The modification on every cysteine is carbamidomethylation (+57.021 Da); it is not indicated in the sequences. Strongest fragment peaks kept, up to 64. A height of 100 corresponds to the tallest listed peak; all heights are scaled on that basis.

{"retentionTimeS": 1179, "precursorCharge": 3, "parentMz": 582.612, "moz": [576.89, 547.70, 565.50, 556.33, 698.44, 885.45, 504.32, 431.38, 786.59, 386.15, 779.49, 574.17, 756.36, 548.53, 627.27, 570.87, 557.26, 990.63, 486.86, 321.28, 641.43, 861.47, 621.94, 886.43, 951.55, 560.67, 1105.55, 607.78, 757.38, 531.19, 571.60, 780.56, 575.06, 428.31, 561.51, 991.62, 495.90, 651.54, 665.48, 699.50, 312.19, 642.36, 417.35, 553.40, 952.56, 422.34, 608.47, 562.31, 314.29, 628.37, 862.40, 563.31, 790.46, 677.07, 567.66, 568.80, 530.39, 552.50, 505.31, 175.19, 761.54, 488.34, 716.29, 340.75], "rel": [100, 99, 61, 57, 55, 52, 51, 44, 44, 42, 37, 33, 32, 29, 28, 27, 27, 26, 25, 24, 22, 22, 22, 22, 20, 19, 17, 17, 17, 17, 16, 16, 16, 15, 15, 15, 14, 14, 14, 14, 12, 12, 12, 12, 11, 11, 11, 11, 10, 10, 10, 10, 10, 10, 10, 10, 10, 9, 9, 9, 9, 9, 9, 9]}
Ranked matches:
#1 RAAEQAEEYGHSLER: confident
PTMs: none | Molecular formula: C72H112N24O27 | Calculated mass: 1744.8129 Da | Protein's organism: Eubacterium limosum | Residues whose order the peaks leave open: R1-E4, L13-E14
Peak identities:
* 576.89 = p-H2O+++
* 556.33 = b5
* 698.44 = y6
* 885.45 = b8
* 504.32 = y4
* 431.38 = y7++
* 786.59 = b14++
* 756.36 = b7
* 627.27 = b6
* 557.26 = b5 M+1
* 990.63 = y8
* 321.28 = y5++
* 641.43 = y5
* 861.47 = y7
* 621.94 = b11++
* 886.43 = b8 M+1
* 1105.55 = b10
* 757.38 = b7 M+1
* 428.31 = b4
* 991.62 = y8 M+1
* 495.90 = y8++
* 665.48 = b12++
* 699.50 = y6 M+1
* 642.36 = y5 M+1
* 417.35 = y3
* 553.40 = b10++
* 314.29 = b6++
* 628.37 = b6 M+1
* 862.40 = y7 M+1
* 505.31 = y4 M+1
* 175.19 = y1

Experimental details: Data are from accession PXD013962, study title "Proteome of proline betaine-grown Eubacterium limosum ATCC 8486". The material is from Eubacterium limosum. Sample details: strain: ATCC 8486; material: cells; medium: defined medium with 50 mM proline betaine; treatment: growth substrate proline betaine. Digestion protease: trypsin. Mass spectrometer used: Orbitrap Fusion. Fragment tolerance: 0.5 m/z.